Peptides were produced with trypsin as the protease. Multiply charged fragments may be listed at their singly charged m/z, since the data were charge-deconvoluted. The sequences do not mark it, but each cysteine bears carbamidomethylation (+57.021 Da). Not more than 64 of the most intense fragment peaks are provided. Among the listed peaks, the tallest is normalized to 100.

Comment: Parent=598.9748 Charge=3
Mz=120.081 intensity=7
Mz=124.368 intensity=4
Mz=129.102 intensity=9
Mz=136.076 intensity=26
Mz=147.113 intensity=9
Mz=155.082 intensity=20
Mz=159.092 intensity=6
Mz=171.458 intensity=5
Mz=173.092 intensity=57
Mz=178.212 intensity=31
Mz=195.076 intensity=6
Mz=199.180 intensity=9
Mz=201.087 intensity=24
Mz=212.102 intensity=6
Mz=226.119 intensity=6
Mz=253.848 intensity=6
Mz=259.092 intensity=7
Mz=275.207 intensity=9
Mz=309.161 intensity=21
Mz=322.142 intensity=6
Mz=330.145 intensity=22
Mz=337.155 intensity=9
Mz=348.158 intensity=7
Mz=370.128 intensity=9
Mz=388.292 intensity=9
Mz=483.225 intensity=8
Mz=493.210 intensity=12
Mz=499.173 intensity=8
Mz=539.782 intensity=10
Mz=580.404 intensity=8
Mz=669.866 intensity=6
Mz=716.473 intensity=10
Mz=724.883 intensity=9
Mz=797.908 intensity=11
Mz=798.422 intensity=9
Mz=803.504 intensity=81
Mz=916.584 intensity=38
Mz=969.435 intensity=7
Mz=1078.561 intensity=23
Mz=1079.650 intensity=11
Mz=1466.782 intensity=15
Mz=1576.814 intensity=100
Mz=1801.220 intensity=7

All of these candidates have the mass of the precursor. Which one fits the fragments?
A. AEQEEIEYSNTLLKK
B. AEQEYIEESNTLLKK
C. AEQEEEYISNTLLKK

C
Series b and y, matched ions: 8 for A, 8 for B and 10 for C.

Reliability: 99%
Identified fragments: 1576.814 y13-H2O, 803.504 y7, 173.092 a2, 916.584 y8, 136.076 imm Y, 201.087 b2, 1466.782 y12, 1079.650 y9, 797.908 y13^2+, 716.473 y6, 724.883 y12-H2O^2+, 147.113 y1, 275.207 y2, 388.292 y3, 129.102 y1-H2O, 259.092 int(EE)